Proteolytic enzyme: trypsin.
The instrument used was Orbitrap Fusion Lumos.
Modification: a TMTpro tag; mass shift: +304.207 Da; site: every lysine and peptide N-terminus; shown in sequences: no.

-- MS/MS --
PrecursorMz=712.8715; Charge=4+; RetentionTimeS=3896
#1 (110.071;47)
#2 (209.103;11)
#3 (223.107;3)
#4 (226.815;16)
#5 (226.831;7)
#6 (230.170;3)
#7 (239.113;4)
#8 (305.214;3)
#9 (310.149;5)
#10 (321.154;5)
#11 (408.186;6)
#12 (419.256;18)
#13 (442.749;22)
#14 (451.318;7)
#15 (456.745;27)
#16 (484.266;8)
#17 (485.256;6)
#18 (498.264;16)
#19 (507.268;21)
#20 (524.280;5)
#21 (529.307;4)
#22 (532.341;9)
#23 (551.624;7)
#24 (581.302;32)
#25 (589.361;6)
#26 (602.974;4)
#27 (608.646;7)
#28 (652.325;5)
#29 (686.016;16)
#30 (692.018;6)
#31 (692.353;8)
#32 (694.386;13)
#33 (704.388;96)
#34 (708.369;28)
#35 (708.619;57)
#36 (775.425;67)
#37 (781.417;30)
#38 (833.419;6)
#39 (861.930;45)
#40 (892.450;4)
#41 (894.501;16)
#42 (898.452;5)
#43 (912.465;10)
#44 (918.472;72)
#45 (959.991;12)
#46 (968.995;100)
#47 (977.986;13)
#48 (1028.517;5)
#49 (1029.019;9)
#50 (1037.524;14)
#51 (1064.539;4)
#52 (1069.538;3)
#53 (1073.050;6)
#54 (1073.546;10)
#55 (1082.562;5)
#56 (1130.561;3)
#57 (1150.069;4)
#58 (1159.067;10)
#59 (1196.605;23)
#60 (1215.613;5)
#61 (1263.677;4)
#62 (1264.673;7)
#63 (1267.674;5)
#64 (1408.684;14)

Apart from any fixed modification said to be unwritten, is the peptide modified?
None to report.

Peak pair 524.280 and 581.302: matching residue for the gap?
The match is glycine (G): gap 57.022, residue mass 57.021.

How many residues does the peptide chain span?
Residues: 24.

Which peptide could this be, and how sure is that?
NIGDAHTIGTRPDNGMLSLGVSYR
Confidence: 0.99

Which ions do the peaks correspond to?
110.07 immonium H; 209.10 int. AH; 239.11 int. HT; 305.21 intact tag; 310.15 int. AHT; 321.15 y2-NH3; 408.19 y3-NH3; 419.26 b1; 456.75 b6 2+; 498.26 b7-H2O 2+; 507.27 b7 2+; 524.28 y4; 532.34 b2; 551.62 b13 3+; 581.30 y5; 589.36 b3; 608.65 b15 3+; 652.33 b16 3+; 692.02 y19 3+; 692.35 y19 3+ M+1; 694.39 y6; 704.39 b4; 708.37 parent-H2O 4+; 708.62 parent-NH3 4+; 775.43 b5; 781.42 y7; 833.42 y15 2+; 861.93 y16 2+; 894.50 y8; 912.47 b15 2+; 918.47 y17 2+; 959.99 y18-H2O 2+; 969.00 y18 2+; 977.99 b16 2+; 1028.52 y19-H2O 2+; 1029.02 y19-NH3 2+; 1037.52 y19 2+; 1069.54 b18-NH3 2+; 1073.05 y20 2+; 1073.55 y20 2+ M+1; 1082.56 y10; 1130.56 y21 2+; 1150.07 y22-H2O 2+; 1159.07 y22 2+; 1196.61 y11; 1215.61 y23 2+; 1408.68 y13

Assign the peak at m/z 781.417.
m/z 781.417 corresponds to y7, i.e. the last 7 residues (SLGVSYR), charge 1+.